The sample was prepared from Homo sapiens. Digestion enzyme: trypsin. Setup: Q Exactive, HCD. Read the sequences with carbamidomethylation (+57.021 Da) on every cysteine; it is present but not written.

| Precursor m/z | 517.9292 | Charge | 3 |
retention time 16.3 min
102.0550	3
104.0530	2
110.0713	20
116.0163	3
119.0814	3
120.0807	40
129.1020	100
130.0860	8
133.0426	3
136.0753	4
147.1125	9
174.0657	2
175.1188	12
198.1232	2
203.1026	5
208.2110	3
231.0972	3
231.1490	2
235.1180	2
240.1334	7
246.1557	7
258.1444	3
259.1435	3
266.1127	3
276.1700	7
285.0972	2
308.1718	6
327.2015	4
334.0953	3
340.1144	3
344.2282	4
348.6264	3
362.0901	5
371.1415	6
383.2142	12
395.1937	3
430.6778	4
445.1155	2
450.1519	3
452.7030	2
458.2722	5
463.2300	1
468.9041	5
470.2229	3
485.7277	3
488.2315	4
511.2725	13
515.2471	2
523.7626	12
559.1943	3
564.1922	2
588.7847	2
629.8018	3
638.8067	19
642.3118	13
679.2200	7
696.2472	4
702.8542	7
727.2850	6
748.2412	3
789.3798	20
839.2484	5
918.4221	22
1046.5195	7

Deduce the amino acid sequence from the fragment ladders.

A neutral mass of 1550.766 Da follows from the precursor at m/z 517.9292 with charge 3+.

y-ion ladder, read starting at the C-terminus, from H2O plus a proton (19.018):
y1 175.1188: +156.1010 = R
y2 246.1557: +71.0369 = A
y3 383.2142: +137.0585 = H
y4 511.2725: +128.0583 = Q
y5 642.3118: +131.0393 = M
y6 789.3798: +147.0680 = F
y7 918.4221: +129.0423 = E
y8 1046.5195: +128.0974 = K
Delta mass, final y ion to intact peptide (MH+): 505.25 = residues not identified by this step

So far the sequence reads (505.25 Da)KEFMQHAR, with masses in place of the unread parts.

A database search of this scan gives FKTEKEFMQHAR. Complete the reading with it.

FKTE accounts for the 505.25 gap (calc. 505.254).
Calculated mass 1550.766 Da; observed 1550.766 Da.

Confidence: 0.99
Peak identities:
- 175.12: y1 +R
- 246.16: y2 +A
- 383.21: y3 +H
- 511.27: y4 +Q
- 642.31: y5 +M
- 789.38: y6 +F
- 395.19: y6++
- 918.42: y7 +E
- 1046.52: y8 +K
- 523.76: y8++
- 638.81: y10++ +TE
- 702.85: y11++ +K
- 468.90: y11+++
- 276.17: b2 +FK
- 515.25: y8-NH3++
- 629.80: y10-H2O++
- 259.14: b2-NH3
- 203.10: int(TE-CO)
- 231.10: int(TE)
- 240.13: int(EK-H2O)
- 258.14: int(EK)
- 488.23: int(TEKE)
- 102.06: imm E
- 104.05: imm M
- 110.07: imm H
- 120.08: imm F